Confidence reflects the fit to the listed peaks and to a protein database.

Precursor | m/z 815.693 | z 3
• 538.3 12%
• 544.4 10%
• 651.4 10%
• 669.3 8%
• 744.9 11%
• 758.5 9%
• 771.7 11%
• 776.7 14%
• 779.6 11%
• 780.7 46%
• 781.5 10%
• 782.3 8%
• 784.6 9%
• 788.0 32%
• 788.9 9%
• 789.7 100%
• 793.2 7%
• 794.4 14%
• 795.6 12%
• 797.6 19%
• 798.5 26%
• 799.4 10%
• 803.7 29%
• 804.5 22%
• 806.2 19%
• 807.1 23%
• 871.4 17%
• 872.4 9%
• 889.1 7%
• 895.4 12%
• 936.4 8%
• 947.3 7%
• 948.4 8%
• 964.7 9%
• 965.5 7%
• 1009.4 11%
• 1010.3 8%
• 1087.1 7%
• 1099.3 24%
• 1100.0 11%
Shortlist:
1. TM(ox)TEAAHIPTFGYNDEIDM(ox)TR, probability 90%
Mods: oxidation on M2 and oxidation on M19 | Calculated mass: 2444.0624 Da | Matched intensity: 25% | Backbone bonds with an ion: 8 of 20 | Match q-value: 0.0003 | Precursor neutral mass: 2444.057 Da | Order not fixed by the main ion series: T1-M2, T3-A5, A6-H7, P9-Y13, D15-E16, D18-R21
Marked peaks:
538.3 → y4
651.4 → y5
758.5 → b7
788.0 → y13^2
871.4 → b8
872.4 → b8 iso1
889.1 → b16-H2O^2
895.4 → y7
948.4 → y16^2
1009.4 → y8
1010.3 → y8 iso1
1099.3 → y19^2

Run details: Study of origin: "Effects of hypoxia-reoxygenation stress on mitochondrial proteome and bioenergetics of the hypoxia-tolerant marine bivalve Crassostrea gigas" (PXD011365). The sample was taken from Magallana gigas. Sample conditions: material: gill mitochondria; extract: phosphoprotein-enriched mitochondrial proteins. The enzyme used for digestion was trypsin. Fragments were measured at unit resolution, so match them within 0.5 m/z.